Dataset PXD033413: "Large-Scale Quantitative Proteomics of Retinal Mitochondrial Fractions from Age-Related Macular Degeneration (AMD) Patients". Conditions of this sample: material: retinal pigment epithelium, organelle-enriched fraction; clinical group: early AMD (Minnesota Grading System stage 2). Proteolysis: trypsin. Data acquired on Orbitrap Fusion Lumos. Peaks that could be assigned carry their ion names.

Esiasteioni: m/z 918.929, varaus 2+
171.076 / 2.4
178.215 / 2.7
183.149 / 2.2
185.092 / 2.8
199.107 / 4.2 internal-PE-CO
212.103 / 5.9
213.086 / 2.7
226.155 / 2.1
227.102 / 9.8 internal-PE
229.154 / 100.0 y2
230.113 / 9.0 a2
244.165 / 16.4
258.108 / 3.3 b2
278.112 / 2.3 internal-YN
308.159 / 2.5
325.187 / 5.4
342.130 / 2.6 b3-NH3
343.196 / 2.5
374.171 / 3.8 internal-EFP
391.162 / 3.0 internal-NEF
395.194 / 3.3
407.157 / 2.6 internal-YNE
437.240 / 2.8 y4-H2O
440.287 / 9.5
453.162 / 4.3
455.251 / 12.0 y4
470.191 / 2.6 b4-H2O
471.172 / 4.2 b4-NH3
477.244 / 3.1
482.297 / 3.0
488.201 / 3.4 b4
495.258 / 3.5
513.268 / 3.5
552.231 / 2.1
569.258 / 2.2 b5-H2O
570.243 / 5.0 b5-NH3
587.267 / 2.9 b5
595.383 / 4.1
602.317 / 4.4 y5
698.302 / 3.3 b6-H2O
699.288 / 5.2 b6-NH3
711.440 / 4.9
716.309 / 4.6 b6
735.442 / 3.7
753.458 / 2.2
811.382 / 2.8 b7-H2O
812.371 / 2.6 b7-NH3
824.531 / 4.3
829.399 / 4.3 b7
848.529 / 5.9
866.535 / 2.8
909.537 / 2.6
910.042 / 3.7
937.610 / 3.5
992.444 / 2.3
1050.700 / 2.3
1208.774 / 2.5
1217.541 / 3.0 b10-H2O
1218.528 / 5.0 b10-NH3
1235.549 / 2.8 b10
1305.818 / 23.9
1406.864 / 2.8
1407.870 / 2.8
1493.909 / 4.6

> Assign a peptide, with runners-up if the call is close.
QETEVELYNEFPEPI
ID confidence: 0.99
Runners-up: none

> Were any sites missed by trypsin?
None were missed.

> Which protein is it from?
Ras-related protein Rab-7a (RAB7A, P51149), residues 176 to 190.